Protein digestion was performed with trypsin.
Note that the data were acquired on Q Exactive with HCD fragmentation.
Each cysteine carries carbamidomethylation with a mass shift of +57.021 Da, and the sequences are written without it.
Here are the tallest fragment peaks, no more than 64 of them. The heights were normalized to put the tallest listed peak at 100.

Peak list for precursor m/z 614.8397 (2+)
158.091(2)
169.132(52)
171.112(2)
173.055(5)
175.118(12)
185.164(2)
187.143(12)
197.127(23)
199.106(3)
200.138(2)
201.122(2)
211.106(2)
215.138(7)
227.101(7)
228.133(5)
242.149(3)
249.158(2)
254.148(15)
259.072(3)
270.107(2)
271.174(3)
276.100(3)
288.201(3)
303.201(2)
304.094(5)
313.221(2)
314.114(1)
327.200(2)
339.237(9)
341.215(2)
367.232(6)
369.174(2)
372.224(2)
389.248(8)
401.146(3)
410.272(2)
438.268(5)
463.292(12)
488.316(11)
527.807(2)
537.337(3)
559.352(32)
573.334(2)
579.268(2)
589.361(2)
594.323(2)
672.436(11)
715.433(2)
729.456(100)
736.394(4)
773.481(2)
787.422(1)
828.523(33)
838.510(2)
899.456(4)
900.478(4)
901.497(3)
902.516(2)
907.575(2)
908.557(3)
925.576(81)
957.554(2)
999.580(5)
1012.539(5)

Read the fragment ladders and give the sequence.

The precursor ion at m/z 614.8397 carries charge 2+, so its neutral mass is 1227.665 Da.

y ladder as read from the C-terminus, with water plus a proton (19.018) as the base:
y1 175.118: +156.100 = R
y2 288.201: +113.083 = L/I
y3 389.248: +101.047 = T
y4 488.316: +99.068 = V
y5 559.352: +71.036 = A
y6 672.436: +113.084 = L/I
y7 729.456: +57.020 = G
y8 828.523: +99.067 = V
y9 925.576: +97.053 = P
From the final y ion to the whole peptide (MH+): 303.10 = a gap that this step does not resolve

Series: b; read from: N-terminus; start: a proton (1.007):
b2 173.055: +172.048 = tentatively D + G, order unknown
b3 304.094: +131.039 = M
b4 401.146: +97.052 = P

Putting the steps together: [gap 172.048]MPVGLAVTLR. This is not a full sequence. L is written for L/I.

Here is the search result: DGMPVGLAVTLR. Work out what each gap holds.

Gap 172.048 -> DG (172.048)
Its calculated mass is 1227.665 Da, and the precursor gives 1227.665.

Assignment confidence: high
Peak labels: 175.118 = y1, 288.201 = y2, 389.248 = y3, 488.316 = y4, 559.352 = y5, 672.436 = y6, 729.456 = y7, 828.523 = y8, 925.576 = y9, 463.292 = y9++, 173.055 = b2, 304.094 = b3, 401.146 = b4, 158.091 = y1-NH3, 271.174 = y2-NH3, 372.224 = y3-NH3, 907.575 = y9-H2O, 908.557 = y9-NH3, 276.100 = a3, 169.132 = internal PV-CO, 171.112 = internal GL, 187.143 = internal TL-CO, 197.127 = internal PV, 201.122 = internal VT, 215.138 = internal TL, 242.149 = internal GLA, 254.148 = internal PVG, 341.215 = internal VGLA, 367.232 = internal PVGL, 438.268 = internal PVGLA, 537.337 = internal PVGLAV